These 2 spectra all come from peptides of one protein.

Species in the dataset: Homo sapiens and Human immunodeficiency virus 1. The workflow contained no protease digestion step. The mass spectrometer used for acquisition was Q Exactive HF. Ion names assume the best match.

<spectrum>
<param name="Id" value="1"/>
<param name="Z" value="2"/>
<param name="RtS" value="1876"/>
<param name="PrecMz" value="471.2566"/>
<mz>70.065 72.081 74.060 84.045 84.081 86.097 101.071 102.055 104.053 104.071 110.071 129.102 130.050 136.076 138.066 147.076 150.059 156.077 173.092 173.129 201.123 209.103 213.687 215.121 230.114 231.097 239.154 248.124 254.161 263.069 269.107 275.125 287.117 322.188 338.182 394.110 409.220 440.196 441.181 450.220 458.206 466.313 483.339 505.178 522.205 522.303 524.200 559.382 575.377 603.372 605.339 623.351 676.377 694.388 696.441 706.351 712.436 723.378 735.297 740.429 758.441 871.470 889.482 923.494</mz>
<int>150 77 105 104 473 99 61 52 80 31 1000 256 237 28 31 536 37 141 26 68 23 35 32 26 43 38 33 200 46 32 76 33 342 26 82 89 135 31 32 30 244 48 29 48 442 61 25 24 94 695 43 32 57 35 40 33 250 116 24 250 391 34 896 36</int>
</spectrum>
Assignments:
147.076 y1 +Q
248.124 y2 +T
201.123 b2 +TV
338.182 b3 +H
409.220 b4 +A
522.303 b5 +I
623.351 b6 +T
694.388 b7 +A
130.050 y1-NH3
230.114 y2-H2O
231.097 y2-NH3
723.378 y7-H2O
605.339 b6-H2O
676.377 b7-H2O
74.060 a1
173.129 a2
322.188 internal HAI
72.081 imm. V
84.045 imm. Q-NH3
86.097 imm. L/I
101.071 imm. Q
110.071 imm. H
Candidate: TVHAITATQ [secure, 99%]

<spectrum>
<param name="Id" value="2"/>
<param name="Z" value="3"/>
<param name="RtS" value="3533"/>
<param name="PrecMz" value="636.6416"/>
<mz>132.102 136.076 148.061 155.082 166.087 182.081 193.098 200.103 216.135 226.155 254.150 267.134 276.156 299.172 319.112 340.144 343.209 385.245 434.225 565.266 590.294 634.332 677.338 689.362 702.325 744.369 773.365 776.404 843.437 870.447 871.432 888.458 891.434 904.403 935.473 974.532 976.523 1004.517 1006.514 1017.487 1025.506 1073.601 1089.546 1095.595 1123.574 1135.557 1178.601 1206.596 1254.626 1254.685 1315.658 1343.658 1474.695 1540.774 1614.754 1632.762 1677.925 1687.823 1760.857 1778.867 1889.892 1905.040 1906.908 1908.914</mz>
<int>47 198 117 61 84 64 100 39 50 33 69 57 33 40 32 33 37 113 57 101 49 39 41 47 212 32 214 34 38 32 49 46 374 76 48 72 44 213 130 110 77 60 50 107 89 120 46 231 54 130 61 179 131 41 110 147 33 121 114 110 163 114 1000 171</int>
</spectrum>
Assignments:
148.061 y1 +E
276.156 y2 +K
434.225 y4 +AS
565.266 y5 +M
702.325 y6 +H
773.365 y7 +A
904.403 y8 +M
1017.487 y9 +L
1687.823 y15
677.338 b6
776.404 b7 +V
891.434 b8 +D
1004.517 b9 +L
1135.557 b10 +M
1206.596 b11 +A
1343.658 b12 +H
1474.695 b13 +M
1632.762 b15 +AS
1760.857 b16 +K
1614.754 b15-H2O
193.098 a2
976.523 a9
1178.601 a11
1315.658 a12
216.135 internal SK
340.144 internal MAH
136.076 imm. Y
Candidate: GYSNRVVDLMAHMASKE [secure, 99%]
Probably mixed in: QAVGEKAGFPGVL/2 at m/z 636.85, with y1 132.102, b2 200.103, b3 299.172, y4 385.245, b9 888.458, y10 974.532, y11 1073.601

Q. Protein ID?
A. Glyceraldehyde-3-phosphate dehydrogenase (GAPDH, P04406, Homo sapiens).

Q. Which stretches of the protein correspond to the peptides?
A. TVHAITATQ (177-185), GYSNRVVDLMAHMASKE (319-335).

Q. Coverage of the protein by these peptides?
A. Out of 335 residues, 26; that is 8%.